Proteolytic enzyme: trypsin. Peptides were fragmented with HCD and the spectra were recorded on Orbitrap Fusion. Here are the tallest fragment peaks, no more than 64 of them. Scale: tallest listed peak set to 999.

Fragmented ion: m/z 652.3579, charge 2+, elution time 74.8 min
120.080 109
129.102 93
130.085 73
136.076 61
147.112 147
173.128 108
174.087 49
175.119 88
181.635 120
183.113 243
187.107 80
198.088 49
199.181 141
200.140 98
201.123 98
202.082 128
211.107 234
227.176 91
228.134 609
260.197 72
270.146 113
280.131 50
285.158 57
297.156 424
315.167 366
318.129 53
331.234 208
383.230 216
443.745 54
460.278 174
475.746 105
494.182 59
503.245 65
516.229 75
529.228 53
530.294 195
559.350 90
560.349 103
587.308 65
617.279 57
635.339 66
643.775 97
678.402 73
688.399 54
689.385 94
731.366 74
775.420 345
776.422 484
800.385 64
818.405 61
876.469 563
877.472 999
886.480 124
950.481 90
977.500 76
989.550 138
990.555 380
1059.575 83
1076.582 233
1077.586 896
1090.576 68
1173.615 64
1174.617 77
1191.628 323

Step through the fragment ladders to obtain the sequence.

In neutral form, the 2+ precursor at m/z 652.3579 has a mass of 1302.701 Da.

y series read C-terminus first; origin at water plus a proton (19.018):
y1 147.112: +128.094 = K
y2 260.197: +113.085 = L/I
y3 331.234: +71.037 = A
y4 460.278: +129.044 = E
y5 559.350: +99.072 = V
y7 775.420: +216.070 = a gap consistent with D + T, or E + S
y8 876.469: +101.049 = T
y9 989.550: +113.081 = L/I
y10 1076.582: +87.032 = S
Last y ion to MH+: 227.13 = a gap consistent with A + R, or L/I + N, or Q + V

Starting from a proton (1.007), the b series reads from the N-terminus:
b2 228.134: +227.127 = a gap consistent with A + R, or L/I + N, or Q + V
b3 315.167: +87.033 = S

Sequence with mass gaps: <gap 227.127>SLT<gap 216.070>VEALK. Mass does not tell L from I, so L stands for either.

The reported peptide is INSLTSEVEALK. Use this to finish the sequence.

IN weighs 227.127, for the gap of 227.127.
SE weighs 216.075, for the gap of 216.070.
Whole peptide: calculated 1302.703 Da, measured 1302.701.

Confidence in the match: 0.99
Peak annotations: 129.102 -> y1-H2O, 130.085 -> y1-NH3, 147.112 -> y1, 200.140 -> a2, 211.107 -> b2-NH3, 228.134 -> b2, 260.197 -> y2, 297.156 -> b3-H2O, 315.167 -> b3, 318.129 -> internal TSE, 331.234 -> y3, 460.278 -> y4, 559.350 -> y5, 587.308 -> y11-NH3++, 775.420 -> y7, 876.469 -> y8, 989.550 -> y9, 1076.582 -> y10